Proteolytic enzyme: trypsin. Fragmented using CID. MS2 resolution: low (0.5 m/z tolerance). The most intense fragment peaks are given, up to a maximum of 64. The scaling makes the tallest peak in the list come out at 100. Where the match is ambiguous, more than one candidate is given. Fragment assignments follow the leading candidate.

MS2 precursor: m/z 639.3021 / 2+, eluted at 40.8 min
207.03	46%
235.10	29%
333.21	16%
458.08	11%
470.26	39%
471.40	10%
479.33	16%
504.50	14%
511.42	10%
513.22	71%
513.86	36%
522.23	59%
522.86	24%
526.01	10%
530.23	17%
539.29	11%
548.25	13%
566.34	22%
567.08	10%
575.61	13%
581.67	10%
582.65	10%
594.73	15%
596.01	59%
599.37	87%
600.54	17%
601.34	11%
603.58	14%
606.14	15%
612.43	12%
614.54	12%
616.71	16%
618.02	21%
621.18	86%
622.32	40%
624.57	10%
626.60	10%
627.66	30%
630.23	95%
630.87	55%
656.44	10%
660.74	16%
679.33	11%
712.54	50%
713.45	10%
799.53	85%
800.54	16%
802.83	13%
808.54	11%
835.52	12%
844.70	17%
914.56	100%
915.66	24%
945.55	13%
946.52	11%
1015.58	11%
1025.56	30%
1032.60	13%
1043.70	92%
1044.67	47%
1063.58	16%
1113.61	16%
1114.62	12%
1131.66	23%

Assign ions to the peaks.
  333.21 y3
  470.26 y4
  599.37 y5
  712.54 y6
  799.53 y7
  914.56 y8
  458.08 y8^2+
  1043.70 y9
  522.23 y9^2+
  596.01 y10^2+
  235.10 b2
  479.33 b4
  566.34 b5
  679.33 b6
  808.54 b7
  945.55 b8
  1032.60 b9
  1131.66 b10
  548.25 b5-18
  1113.61 b10-18
  630.23 parent-18^2+
  471.40 y4 isotope
  600.54 y5 isotope
  713.45 y6 isotope
  800.54 y7 isotope
  915.66 y8 isotope
  1044.67 y9 isotope
  1114.62 b10-18 isotope

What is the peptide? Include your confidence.
SFEDSIEHSVK
Conf.: 99%